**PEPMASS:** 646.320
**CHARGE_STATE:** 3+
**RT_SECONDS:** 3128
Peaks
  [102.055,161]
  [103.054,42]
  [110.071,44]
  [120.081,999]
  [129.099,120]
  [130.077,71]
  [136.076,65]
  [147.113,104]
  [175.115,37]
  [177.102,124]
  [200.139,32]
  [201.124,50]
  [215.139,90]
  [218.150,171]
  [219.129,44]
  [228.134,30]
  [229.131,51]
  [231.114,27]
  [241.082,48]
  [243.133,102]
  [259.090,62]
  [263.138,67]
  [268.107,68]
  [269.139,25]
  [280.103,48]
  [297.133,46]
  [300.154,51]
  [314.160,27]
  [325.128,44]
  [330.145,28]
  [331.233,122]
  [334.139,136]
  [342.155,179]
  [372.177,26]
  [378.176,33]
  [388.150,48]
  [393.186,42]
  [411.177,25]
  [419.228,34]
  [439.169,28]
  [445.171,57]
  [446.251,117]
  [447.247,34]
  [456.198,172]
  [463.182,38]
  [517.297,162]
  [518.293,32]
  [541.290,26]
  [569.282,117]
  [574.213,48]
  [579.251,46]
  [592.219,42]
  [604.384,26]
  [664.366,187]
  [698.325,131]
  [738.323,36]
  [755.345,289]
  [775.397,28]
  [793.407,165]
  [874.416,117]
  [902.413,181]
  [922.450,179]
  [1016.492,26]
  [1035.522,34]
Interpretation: [Carbamidomethyl]-FHNLEGFLEEFADIAK
Confidence: weak
Also possible: FH[Carbamidomethyl]NLEGFLEEFADIAK (very weak)
Too few site-determining ions to place the modification firmly.
Peak identities, assuming the first:
120.081,immonium F
755.345,b6
664.366,y6
902.413,b7
342.155,b2
922.450,y8
456.198,b3
218.150,y2
793.407,y7
517.297,y5
102.055,immonium E
334.139,internal EGF
698.325,b5
177.102,a1
331.233,y3
874.416,a7
569.282,b4
147.113,y1
243.133,internal LE
215.139,internal LE-CO
259.090,internal EE
300.154,internal LEG
201.124,y2-NH3
241.082,internal EE-H2O
110.071,immonium H
463.182,internal EFAD
738.323,b6-NH3
378.176,b6²⁺
200.139,y2-H2O
228.134,internal NL
775.397,y7-H2O
439.169,b3-NH3
314.160,a2
372.177,internal LEE
541.290,a4

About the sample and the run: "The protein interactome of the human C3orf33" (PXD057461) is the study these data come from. This sample is of Homo sapiens origin. The sample: strain: U2OS; material: cells; genotype: stable expression of 3xFlag-tagged C3orf33; treatment: anti-Flag affinity purification; medium: DMEM high glucose with 10% FBS; extract: anti-Flag bead eluate (3xFlag peptide competition). Digestion enzyme: trypsin. The instrument used was Q Exactive.